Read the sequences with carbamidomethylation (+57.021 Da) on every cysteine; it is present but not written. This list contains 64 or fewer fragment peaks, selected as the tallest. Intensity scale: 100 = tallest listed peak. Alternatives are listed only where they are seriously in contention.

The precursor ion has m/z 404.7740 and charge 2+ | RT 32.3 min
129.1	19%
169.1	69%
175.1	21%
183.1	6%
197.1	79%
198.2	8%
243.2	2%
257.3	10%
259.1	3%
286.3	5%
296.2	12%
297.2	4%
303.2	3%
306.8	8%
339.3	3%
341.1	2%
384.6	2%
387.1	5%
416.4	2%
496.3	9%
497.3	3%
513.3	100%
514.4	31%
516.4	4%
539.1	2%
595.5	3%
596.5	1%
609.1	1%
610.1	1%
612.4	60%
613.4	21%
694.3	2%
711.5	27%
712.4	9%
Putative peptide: VPVRPIK (0.30); alternatively PVPVLRK (0.25)
Measured neutral mass: 807.533 Da
Assignments (best match):
129.1	19% "y1-H2O"
169.1	69% "a2"
175.1	21% "n/a"
183.1	6% "n/a"
197.1	79% "b2"
198.2	8% "n/a"
243.2	2% "y2-NH3"
257.3	10% "y4++"
259.1	3% "n/a"
286.3	5% "n/a"
296.2	12% "b3"
297.2	4% "n/a"
303.2	3% "n/a"
306.8	8% "y5++"
339.3	3% "y3-H2O"
341.1	2% "n/a"
384.6	2% "n/a"
387.1	5% "n/a"
416.4	2% "n/a"
496.3	9% "y4-NH3"
497.3	3% "y4-NH3 isotope"
513.3	100% "y4"
514.4	31% "y4 isotope"
516.4	4% "n/a"
539.1	2% "n/a"
595.5	3% "y5-NH3"
596.5	1% "y5-NH3 isotope"
609.1	1% "n/a"
610.1	1% "n/a"
612.4	60% "y5"
613.4	21% "y5 isotope"
694.3	2% "n/a"
711.5	27% "n/a"
712.4	9% "n/a"

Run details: The sample under study is from Danio rerio. Recorded for this sample: material: extracellular vesicles. Digest: trypsin. How were the spectra acquired? On LTQ Orbitrap, using HCD. Fragment m/z values are accurate only to about 0.5.